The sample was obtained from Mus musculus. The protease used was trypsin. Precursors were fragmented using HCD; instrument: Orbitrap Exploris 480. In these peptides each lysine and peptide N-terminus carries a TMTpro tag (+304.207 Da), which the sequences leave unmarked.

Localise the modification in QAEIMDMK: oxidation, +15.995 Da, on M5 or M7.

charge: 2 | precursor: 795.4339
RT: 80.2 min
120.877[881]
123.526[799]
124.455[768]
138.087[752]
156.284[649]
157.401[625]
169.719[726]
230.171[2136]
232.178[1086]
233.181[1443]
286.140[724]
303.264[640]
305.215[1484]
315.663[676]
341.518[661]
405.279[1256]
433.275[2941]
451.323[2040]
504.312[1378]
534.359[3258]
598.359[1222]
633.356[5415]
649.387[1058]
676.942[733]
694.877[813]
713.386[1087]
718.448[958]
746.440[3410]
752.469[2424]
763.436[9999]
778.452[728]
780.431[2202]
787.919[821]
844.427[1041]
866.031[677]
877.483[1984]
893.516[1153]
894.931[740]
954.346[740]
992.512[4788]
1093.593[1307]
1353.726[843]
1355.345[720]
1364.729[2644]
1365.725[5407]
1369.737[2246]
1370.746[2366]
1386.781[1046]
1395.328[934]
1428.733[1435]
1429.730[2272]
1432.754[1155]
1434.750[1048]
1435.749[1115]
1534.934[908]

For y2 at 598.359, b5 at 877.483 and b6 at 992.512, M7 gives a match and placement on M5 gives none. The site is M7: QAEIMDM[Oxidation]K.

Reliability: confident
Peak assignments:
y1 +K 451.32
y2 +M[Oxidation] 598.36
y3 +D 713.39
y4 +M 844.43
b1 +Q 433.28
b2 +A 504.31
b3 +E 633.36
b4 +I 746.44
b5 +M 877.48
b6 +D 992.51
y2-CH4SO 534.36
y3-CH4SO 649.39
y4-CH4SO 780.43
y5-CH4SO 893.52
y7-CH4SO 1093.59
a1 405.28
a4 718.45
prec-CH4SO 2+ 763.44
cleaved tag 305.22